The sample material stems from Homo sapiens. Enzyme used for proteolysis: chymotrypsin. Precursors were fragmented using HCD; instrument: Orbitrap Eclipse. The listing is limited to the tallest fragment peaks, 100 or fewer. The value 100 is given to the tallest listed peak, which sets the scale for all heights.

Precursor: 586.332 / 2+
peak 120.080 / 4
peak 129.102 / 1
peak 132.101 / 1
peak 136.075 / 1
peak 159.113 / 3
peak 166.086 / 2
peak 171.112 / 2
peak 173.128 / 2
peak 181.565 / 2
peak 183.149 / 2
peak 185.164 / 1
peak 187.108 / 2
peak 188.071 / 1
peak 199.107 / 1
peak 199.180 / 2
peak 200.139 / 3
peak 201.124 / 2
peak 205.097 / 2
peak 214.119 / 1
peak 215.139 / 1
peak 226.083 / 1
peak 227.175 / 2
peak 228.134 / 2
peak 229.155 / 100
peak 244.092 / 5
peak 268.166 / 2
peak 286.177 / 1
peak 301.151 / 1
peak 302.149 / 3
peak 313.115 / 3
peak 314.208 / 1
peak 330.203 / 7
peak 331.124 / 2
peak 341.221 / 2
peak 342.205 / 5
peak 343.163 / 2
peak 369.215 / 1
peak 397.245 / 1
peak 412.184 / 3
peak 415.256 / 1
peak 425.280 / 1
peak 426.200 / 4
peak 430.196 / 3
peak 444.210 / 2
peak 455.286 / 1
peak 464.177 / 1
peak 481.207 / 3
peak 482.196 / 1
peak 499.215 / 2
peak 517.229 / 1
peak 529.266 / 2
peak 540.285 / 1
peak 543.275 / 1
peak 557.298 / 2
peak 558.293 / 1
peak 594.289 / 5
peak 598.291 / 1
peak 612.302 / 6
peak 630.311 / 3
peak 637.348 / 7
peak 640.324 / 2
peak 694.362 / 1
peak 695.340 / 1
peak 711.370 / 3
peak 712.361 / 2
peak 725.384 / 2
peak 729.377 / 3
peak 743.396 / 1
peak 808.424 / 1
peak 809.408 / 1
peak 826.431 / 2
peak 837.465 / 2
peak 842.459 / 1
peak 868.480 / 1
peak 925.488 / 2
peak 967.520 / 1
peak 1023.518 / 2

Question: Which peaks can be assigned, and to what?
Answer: 132.101 [y1+] | 229.155 [y2+] | 330.203 [y3+] | 187.108 [b2+] | 286.177 [b3+] | 529.266 [b5+] | 729.377 [b7+] | 842.459 [b8+] | 425.280 [y4-H2O+] | 868.480 [y8-H2O+] | 268.166 [b3-H2O+] | 598.291 [b6-H2O+] | 711.370 [b7-H2O+] | 712.361 [b7-NH3+] | 925.488 [b9-H2O+] | 159.113 [a2+] | 171.112 [TP-CO internal] | 173.128 [SL-CO internal] | 199.107 [TP internal] | 199.180 [LL-CO internal] | 201.124 [SL internal] | 214.119 [VN internal] | 215.139 [LT internal] | 226.083 [NE-H2O internal] | 227.175 [LL internal] | 244.092 [NE internal] | 301.151 [SVN internal] | 313.115 [NES-H2O internal] | 314.208 [SLL internal] | 331.124 [NES internal] | 343.163 [VNE internal] | 415.256 [SLLT internal] | 430.196 [SVNE internal] | 444.210 [NESL internal]

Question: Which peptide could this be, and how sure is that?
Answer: VSVNESLLTPL
Confidence: 0.99

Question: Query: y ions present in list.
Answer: y1, y2 and y3.

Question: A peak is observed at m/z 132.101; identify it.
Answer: m/z 132.101 is labelled y1+, which refers to the last residue (L), charge 1+.

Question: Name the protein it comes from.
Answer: Keratin, type II cuticular Hb3 (KRT83, P78385), residues 86 to 96; number of other genes with the same peptide: 3.